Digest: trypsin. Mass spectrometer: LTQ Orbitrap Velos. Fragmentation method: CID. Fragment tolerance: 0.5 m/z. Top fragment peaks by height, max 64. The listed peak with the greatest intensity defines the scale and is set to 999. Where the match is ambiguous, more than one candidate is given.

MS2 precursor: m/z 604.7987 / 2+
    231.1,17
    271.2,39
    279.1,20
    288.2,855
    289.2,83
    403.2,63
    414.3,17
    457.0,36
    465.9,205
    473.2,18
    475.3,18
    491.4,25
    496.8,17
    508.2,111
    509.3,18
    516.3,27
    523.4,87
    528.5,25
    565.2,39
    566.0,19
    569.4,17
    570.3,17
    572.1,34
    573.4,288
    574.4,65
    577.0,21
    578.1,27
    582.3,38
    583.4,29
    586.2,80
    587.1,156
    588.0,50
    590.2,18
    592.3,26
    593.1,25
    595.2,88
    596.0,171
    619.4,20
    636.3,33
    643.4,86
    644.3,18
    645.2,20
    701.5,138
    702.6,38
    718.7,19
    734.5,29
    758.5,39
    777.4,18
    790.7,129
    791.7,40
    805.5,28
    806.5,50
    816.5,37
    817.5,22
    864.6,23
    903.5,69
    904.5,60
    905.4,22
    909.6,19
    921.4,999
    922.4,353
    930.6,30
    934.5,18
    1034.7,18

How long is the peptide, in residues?
10 residues long.

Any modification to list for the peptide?
No, none to report.

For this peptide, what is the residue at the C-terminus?
R, arginine.

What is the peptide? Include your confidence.
1) YNDDKGIDLR, 0.99

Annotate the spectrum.
288.2	y(2)+
403.2	y(3)+
516.3	y(4)+
573.4	y(5)+
701.5	y(6)+
816.5	y(7)+
523.4	y(9)++
508.2	b(4)+
636.3	b(5)+
806.5	b(7)+
921.4	b(8)+
271.2	y(2)-NH3+
903.5	b(8)-H2O+
596.0	precursor-H2O++
509.3	b(4)+ M+1
574.4	y(5)+ M+1
702.6	y(6)+ M+1
817.5	y(7)+ M+1
922.4	b(8)+ M+1